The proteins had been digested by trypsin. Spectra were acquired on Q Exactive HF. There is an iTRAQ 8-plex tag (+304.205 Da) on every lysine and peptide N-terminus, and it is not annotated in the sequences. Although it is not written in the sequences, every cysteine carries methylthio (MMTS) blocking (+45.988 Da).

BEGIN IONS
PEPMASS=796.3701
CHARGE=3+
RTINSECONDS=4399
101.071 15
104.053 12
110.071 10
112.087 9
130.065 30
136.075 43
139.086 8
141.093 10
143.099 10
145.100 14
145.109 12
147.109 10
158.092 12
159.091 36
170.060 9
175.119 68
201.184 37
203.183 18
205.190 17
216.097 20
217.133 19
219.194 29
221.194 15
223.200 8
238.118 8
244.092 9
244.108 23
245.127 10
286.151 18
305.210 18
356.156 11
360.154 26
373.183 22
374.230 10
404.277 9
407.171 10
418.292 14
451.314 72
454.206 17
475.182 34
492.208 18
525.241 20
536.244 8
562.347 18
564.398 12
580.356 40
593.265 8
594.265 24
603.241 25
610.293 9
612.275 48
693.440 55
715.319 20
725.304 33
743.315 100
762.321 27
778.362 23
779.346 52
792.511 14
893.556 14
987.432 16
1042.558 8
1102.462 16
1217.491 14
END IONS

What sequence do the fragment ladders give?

Taking the precursor at m/z 796.3701 with its charge of 3+, we get a neutral mass of 2386.088 Da.

y ladder, starting at 19.018 for water plus a proton, read from the C-terminus:
y1 451.314: +432.296 = K(+304.21)
y2 580.356: +129.042 = E
y3 693.440: +113.084 = L/I
y4 792.511: +99.071 = V
y5 893.556: +101.045 = T
y6 1042.558: +149.002 = C(+45.99)
Gap from the last y ion to MH+: 1344.54 = a gap, not read here

b series, read from the N-terminus, starting from a proton (1.007):
b1 454.206: +453.199 = C(+45.99) with the terminal +304.21
b2 525.241: +71.035 = A
b3 612.275: +87.034 = S
b4 743.315: +131.040 = M
b6 987.432: +244.117 = a gap, perhaps F + P, or L/I + M
b7 1102.462: +115.030 = D
b8 1217.491: +115.029 = D

Between the cleavages of b 1217.491 and y 1042.558, by the precursor mass: 128.05 = Q

So far the sequence reads CASM[244.117]DDQCTVLEK, with masses in place of the unread parts. Any L could be I.

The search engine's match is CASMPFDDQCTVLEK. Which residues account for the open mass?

PF accounts for the 244.117 gap (calc. 244.121).
Peptide mass: 2386.096 Da (calculated).

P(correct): 99%
Fragment annotation:
| m/z | ion |
|---|---|
| 101.071 | immonium Q |
| 104.053 | immonium M |
| 305.210 | tag ion |
| 360.154 | internal PFD |
| 451.314 | y(1)+ |
| 454.206 | b(1)+ |
| 475.182 | internal PFDD |
| 525.241 | b(2)+ |
| 562.347 | y(2)-H2O+ |
| 580.356 | y(2)+ |
| 594.265 | b(3)-H2O+ |
| 603.241 | internal PFDDQ |
| 612.275 | b(3)+ |
| 693.440 | y(3)+ |
| 715.319 | a(4)+ |
| 725.304 | b(4)-H2O+ |
| 743.315 | b(4)+ |
| 792.511 | y(4)+ |
| 893.556 | y(5)+ |
| 987.432 | b(6)+ |
| 1042.558 | y(6)+ |
| 1102.462 | b(7)+ |
| 1217.491 | b(8)+ |